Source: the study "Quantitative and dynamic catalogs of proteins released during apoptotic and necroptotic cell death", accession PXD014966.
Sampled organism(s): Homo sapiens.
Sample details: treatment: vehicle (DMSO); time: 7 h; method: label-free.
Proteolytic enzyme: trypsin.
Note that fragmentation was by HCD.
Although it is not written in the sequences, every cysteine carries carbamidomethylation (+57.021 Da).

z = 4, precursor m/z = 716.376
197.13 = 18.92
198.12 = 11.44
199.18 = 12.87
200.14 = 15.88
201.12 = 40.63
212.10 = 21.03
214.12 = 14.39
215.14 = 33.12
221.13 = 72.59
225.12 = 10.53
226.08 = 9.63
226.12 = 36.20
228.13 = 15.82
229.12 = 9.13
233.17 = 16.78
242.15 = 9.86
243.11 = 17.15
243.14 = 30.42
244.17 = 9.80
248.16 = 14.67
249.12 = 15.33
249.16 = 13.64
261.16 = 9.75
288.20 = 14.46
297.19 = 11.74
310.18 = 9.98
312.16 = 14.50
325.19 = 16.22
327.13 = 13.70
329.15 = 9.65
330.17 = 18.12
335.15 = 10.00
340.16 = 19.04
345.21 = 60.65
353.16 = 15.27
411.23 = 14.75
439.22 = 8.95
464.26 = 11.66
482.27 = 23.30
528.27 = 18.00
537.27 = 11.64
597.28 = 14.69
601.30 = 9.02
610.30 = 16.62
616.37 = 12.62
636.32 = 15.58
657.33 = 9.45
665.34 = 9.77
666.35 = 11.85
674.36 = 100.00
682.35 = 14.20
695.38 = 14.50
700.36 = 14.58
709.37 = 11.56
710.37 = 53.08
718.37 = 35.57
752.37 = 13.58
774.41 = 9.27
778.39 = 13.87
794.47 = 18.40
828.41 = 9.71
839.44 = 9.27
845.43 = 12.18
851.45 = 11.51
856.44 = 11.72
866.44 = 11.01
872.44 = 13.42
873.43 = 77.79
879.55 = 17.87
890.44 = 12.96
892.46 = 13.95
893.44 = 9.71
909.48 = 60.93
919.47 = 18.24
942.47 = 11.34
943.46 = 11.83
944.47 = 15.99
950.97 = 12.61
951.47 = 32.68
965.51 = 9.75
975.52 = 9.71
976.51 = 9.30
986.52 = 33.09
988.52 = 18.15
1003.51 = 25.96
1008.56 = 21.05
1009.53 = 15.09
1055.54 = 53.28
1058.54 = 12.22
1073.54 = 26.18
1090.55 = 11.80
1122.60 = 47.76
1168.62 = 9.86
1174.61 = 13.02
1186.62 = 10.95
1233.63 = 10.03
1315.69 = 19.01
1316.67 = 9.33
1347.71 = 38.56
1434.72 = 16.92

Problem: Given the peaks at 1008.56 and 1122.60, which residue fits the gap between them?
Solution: The gap comes to 114.04. The residue that fits is asparagine (N), residue mass 114.04.

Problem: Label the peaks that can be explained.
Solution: y2 at 248.16, y3 at 345.21, y4 at 482.27, y6 at 695.38, y8 at 909.48, y9 at 1008.56, y10 at 1122.60, y12 at 1347.71, y12²⁺ at 674.36, y13 at 1434.72, y14²⁺ at 774.41, y19³⁺ at 718.37, b3 at 353.16, b5 at 597.28, b6 at 710.37, b7 at 873.43, b8 at 986.52, b9 at 1073.54, b9²⁺ at 537.27, b10 at 1186.62, b11 at 1315.69, b23³⁺ at 872.44, y4-H2O at 464.26, y8-NH3 at 892.46, y11-NH3 at 1233.63, y12-H2O²⁺ at 665.34, y13-NH3²⁺ at 709.37, b3-H2O at 335.15, b9-H2O at 1055.54, b9-H2O²⁺ at 528.27, b10-H2O at 1168.62, b16-NH3²⁺ at 919.47, int PQ-CO at 198.12, int LS at 201.12, int NV at 214.12, int LE-CO at 215.14, int LE-H2O at 225.12, int PQ at 226.12, int FL-CO at 233.17, int QN at 243.11, int LE at 243.14, int FL at 261.16, int SLE-H2O at 312.16, int NVD at 329.15, int SLE at 330.17, int PQN at 340.16

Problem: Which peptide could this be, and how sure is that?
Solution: NTHPFLYLSLEISPQNVDVNVHPTK, 0.99